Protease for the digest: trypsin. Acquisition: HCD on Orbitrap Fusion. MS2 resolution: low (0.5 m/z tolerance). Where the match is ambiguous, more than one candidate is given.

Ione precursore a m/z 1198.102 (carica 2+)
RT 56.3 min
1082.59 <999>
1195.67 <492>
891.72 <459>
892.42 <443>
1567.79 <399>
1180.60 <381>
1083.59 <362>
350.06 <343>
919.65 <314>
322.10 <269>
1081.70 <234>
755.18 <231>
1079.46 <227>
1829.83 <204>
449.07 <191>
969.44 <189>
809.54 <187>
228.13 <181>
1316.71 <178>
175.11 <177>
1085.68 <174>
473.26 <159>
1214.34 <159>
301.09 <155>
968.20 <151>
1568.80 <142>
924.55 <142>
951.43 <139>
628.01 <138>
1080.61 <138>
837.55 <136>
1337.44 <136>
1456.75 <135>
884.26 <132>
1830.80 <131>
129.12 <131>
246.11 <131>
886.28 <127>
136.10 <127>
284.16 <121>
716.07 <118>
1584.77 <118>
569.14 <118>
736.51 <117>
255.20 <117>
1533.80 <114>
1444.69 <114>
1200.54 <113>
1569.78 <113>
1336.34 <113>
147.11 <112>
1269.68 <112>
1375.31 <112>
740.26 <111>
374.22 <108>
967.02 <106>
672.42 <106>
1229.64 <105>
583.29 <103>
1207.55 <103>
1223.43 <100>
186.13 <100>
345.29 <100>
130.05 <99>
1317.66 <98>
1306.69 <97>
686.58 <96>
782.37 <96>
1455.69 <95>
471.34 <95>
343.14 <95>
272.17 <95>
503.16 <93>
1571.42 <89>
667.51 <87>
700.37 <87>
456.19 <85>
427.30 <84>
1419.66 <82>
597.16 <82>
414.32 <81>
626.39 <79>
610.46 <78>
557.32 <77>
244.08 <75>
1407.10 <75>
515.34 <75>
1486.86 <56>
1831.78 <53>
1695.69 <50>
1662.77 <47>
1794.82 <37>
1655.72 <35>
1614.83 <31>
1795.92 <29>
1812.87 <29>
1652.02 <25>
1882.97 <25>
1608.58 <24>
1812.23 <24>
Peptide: LAGEGEAGEHGAPAGDLYVQVQVK
Conf.: likely
Next best: none
Measured neutral mass: 2394.189 Da
Ions assigned: 129.12 (y1-H2O) | 136.10 (immonium Y) | 147.11 (y1) | 228.13 (y2-H2O) | 246.11 (y2) | 343.14 (a4) | 374.22 (y3) | 456.19 (y4-NH3) | 473.26 (y4) | 557.32 (b6) | 583.29 (y5-H2O) | 610.46 (b7-H2O) | 700.37 (y6) | 951.43 (b10) | 1079.46 (b12) | 1080.61 (b12 13C) | 1229.64 (b14-H2O) | 1316.71 (y12) | 1317.66 (y12 13C) | 1419.66 (b16) | 1444.69 (y14) | 1695.69 (b18) | 1794.82 (b19) | 1795.92 (b19 13C)